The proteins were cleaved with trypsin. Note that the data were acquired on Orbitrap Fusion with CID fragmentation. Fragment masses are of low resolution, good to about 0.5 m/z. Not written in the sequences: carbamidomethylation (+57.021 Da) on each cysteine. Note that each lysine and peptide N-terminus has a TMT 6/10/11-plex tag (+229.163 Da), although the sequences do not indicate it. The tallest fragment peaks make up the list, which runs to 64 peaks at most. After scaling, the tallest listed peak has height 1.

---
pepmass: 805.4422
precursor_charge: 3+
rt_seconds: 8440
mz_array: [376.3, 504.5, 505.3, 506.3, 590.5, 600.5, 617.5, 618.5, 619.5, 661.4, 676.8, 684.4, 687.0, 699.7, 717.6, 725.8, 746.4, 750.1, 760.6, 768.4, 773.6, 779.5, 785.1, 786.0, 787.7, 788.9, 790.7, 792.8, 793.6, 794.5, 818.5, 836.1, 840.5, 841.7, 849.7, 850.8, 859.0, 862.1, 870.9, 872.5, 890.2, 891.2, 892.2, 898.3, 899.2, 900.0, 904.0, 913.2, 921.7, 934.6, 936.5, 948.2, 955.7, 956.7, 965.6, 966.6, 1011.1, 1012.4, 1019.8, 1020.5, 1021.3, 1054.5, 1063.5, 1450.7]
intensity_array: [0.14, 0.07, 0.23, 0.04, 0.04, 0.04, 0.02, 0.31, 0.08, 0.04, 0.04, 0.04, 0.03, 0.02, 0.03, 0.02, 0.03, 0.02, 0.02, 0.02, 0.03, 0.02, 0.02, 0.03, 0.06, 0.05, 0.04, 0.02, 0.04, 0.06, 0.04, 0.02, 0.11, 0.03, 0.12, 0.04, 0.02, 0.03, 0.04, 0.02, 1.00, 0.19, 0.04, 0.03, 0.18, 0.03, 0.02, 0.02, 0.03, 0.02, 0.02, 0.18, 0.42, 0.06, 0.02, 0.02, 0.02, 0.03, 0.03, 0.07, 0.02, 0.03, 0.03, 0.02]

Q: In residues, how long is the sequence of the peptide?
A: The peptide has 16 residues.

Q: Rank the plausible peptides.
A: ELLVSYEEEQFTVLEK
Assignment confidence: very high

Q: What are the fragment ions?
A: 376.3 is y_1 | 505.3 is y_2 | 618.5 is y_3 | 717.6 is y_4 | 818.5 is y_5 | 965.6 is y_6 | 684.4 is b_4 | 934.6 is b_6 | 1063.5 is b_7 | 661.4 is b_9(2+) | 849.7 is b_12(2+) | 899.2 is b_13(2+) | 955.7 is b_14(2+) | 600.5 is y_3-H2O | 840.5 is b_12-H2O(2+) | 890.2 is b_13-H2O(2+) | 506.3 is y_2 isotope | 619.5 is y_3 isotope

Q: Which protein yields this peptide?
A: Ribosomal biogenesis protein LAS1L (LAS1L, Q9Y4W2), residues 271 to 286.

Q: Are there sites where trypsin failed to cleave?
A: Count: 0.

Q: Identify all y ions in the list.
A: y1, y2, y3, y4, y5 and y6.